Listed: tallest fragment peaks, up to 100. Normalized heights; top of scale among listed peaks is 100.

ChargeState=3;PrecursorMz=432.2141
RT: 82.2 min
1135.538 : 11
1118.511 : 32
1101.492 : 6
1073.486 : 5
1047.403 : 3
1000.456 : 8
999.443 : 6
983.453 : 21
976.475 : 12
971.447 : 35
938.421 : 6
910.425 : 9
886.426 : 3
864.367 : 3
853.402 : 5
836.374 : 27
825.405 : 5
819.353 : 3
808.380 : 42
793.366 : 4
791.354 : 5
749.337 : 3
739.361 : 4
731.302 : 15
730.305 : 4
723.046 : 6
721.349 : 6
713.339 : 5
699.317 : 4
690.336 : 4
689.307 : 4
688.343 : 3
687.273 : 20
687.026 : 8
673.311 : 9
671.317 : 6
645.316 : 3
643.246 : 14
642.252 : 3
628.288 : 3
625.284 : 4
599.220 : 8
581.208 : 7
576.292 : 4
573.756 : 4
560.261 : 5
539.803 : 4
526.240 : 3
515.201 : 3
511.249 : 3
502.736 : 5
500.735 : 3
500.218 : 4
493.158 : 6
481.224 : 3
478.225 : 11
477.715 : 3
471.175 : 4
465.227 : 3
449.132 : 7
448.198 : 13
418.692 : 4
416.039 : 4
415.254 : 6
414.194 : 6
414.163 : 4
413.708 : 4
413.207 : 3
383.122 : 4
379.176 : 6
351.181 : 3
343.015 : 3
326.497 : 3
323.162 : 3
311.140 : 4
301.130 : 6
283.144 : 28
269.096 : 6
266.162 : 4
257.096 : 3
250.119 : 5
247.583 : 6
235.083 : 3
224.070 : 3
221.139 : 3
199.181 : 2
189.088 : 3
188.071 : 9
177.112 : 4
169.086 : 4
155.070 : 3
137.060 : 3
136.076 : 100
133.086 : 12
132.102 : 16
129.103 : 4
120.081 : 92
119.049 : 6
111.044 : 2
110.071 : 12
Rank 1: FYHKYFNYL
Confidence: 99%
Modifications: none
Calculated mass: 1293.6182 Da
Mass error: +1.7 ppm
Matched intensity: 36%
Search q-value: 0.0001
Protein: Exostosin-2 (EXT2, Q93063)
Annotated peaks:
110.071	imm H
120.081	imm F
132.102	y1+
136.076	imm Y
283.144	a2+
311.140	b2+
448.198	b3+
500.735	b7++
573.756	b8-NH3++
576.292	b4+
721.349	b5-H2O+
739.361	b5+
886.426	b6+
983.453	b7-NH3+
1000.456	b7+

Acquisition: Biological source: Homo sapiens. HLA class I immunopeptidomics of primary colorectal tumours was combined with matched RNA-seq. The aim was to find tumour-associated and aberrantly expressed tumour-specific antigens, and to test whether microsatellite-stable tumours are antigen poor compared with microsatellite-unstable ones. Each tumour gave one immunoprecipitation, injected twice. Experimental condition: material: primary tumor tissue (sigmoid colon); clinical group: colon adenocarcinoma; extract: HLA class I peptides (W6/32 immunoprecipitation). Protease digestion: not performed. Acquisition was done on Orbitrap Ascend.